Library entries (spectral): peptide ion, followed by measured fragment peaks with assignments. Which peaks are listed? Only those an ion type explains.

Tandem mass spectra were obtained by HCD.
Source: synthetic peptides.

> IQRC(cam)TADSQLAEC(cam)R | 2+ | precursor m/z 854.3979
845.392 [100] [b7]
863.403 [87] [y7]
335.149 [41] [y2]
1373.647 [24] [b12]
175.119 [17] [y1]
1310.522 [16] [y11]
1244.608 [12] [b11]
1150.516 [12] [y10]
318.122 [12] [y2-NH3]
978.427 [11] [y8]
398.248 [9] [b3]
1449.625 [8] [y12-NH3]
1173.570 [8] [b10]
1216.616 [8] [a11]
733.825 [7] [y12++]
242.150 [7] [b2]
1049.473 [7] [y9]
725.326 [6] [y12-NH3++]
464.189 [6] [y3]
1060.486 [6] [b9]
1345.650 [6] [a12]
535.222 [6] [y4]
530.740 [6] [b9++]
381.224 [6] [b3-NH3]
776.366 [5] [y6]
828.355 [5] [b7-NH3]
797.858 [4] [y13++]
158.091 [4] [y1-NH3]
932.434 [4] [b8]
648.313 [3] [y5]
789.353 [3] [y13-NH3++]
Assignment confidence: 0.99